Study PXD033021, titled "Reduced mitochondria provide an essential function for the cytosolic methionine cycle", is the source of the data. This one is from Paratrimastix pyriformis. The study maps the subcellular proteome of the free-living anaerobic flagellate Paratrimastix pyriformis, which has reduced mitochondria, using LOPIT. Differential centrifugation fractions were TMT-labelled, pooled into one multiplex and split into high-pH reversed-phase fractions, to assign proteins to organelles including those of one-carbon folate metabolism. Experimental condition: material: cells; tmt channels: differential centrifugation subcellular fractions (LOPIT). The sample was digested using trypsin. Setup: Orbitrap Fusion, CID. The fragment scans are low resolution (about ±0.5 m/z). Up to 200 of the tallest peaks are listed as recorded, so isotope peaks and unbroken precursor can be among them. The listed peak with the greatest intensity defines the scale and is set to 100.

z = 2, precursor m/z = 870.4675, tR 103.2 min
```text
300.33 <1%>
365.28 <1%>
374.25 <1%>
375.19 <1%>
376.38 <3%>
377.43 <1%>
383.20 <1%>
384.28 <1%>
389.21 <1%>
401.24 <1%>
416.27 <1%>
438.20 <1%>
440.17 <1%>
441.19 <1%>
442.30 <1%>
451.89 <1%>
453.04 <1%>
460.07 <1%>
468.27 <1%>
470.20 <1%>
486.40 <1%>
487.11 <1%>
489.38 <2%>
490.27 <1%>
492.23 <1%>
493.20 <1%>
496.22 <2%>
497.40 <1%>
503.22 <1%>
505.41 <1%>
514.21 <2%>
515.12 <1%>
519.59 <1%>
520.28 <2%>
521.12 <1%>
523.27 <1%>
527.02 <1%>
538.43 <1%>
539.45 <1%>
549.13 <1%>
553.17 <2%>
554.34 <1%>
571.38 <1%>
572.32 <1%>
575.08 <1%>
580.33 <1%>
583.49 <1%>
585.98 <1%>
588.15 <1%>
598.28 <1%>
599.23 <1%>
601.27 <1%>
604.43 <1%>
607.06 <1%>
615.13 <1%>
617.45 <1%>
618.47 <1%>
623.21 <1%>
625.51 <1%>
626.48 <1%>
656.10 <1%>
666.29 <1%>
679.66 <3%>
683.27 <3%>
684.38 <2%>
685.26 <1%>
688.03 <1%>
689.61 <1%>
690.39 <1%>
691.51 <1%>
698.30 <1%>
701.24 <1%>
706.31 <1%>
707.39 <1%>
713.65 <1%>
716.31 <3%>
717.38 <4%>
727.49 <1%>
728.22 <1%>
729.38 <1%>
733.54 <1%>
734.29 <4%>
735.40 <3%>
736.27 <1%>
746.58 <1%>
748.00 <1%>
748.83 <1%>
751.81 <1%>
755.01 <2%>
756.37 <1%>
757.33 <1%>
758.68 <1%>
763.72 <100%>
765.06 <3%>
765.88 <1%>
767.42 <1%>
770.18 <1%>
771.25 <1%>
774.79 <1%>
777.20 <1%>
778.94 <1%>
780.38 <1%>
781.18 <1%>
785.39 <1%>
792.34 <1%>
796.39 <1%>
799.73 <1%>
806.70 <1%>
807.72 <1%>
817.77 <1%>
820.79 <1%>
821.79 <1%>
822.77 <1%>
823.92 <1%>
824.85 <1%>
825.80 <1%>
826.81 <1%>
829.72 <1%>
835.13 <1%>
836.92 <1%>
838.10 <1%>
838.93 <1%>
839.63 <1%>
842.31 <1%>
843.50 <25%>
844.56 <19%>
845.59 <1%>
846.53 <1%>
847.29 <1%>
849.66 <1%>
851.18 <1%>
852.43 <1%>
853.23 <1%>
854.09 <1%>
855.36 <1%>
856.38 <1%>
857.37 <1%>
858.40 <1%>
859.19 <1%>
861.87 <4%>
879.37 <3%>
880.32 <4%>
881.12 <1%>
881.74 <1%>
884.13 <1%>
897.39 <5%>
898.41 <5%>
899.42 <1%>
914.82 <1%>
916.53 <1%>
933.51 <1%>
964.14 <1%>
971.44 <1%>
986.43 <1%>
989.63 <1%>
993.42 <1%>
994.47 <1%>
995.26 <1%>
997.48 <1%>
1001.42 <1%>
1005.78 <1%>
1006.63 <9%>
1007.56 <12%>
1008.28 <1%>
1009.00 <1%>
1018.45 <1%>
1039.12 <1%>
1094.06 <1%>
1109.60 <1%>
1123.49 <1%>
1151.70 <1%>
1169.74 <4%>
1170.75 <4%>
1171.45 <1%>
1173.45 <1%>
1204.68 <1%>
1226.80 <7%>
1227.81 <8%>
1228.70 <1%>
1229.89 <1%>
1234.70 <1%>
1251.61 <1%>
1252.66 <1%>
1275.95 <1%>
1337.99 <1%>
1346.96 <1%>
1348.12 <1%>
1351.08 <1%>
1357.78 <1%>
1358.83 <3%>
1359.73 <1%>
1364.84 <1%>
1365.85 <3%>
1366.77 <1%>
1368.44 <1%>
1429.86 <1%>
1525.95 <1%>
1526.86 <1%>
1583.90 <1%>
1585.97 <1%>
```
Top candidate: TLPAMGYYPEQIK[TMT6plex] 99%
PTMs: a TMT 6/10/11-plex tag on K13
Error: +2.2 ppm
Matched intensity: 52%
Bond coverage: 7 of 12
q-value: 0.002
Species: Paratrimastix pyriformis
Residues the ladder does not order: T1-L2, P3-A4, P9-I12
Annotation: y1 376.38 | y1 isotope 377.43 | y9++ 679.66 | b7-H2O 716.31 | b7-NH3 717.38 | b7 734.29 | y11++ 763.72 | y5 843.50 | b8-H2O 879.37 | b8 897.39 | y6 1006.63 | y7 1169.74 | y8 1226.80